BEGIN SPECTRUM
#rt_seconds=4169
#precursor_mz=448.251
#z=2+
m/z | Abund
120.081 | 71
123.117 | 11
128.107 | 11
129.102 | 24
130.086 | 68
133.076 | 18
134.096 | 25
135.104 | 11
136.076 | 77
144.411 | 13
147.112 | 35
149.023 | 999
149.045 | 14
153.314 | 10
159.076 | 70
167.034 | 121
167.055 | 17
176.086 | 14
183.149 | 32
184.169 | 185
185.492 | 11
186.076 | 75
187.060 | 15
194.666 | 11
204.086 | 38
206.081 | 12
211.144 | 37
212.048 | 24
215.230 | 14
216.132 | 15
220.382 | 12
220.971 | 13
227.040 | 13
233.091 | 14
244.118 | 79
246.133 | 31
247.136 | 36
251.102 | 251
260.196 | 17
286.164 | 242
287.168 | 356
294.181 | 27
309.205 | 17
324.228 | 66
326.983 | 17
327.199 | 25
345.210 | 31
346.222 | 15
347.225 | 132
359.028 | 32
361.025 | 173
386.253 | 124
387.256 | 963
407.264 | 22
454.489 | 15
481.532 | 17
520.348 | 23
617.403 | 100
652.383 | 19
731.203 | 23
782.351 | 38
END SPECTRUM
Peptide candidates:
- DYPILFK, 0.90
Modified residues: none
Chemical formula: C45H66N8O11
Calculated monoisotopic mass: 894.4851 Da
Matched intensity: 14%
Backbone bonds with an ion: 5 of 6
From protein: CrtU (crtU, G3G009)
Position in protein: 137-143
Organism: Candidatus Thiodictyon
Observed mass: 894.487 Da
Fragment ions:
147.112,y1 +K
294.181,y2 +F
407.264,y3 +L
520.348,y4 +I
617.403,y5 +P
309.205,y5 2+
129.102,y1-H2O
130.086,y1-NH3
251.102,a2
120.081,immonium F
136.076,immonium Y

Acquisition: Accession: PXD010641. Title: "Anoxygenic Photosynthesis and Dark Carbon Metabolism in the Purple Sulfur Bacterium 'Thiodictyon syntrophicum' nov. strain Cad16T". The biological material was derived from Candidatus Thiodictyon syntrophicum str. Cad16. Recorded for this sample: strain: Cad16T; genome: GCA_002813775.1; material: cells from in situ dialysis bag culture; medium: autotrophic Pfennig's medium II; setting: Lake Cadagno chemocline, in situ. The protease used was trypsin. Instrument = Q Exactive; fragmentation = HCD.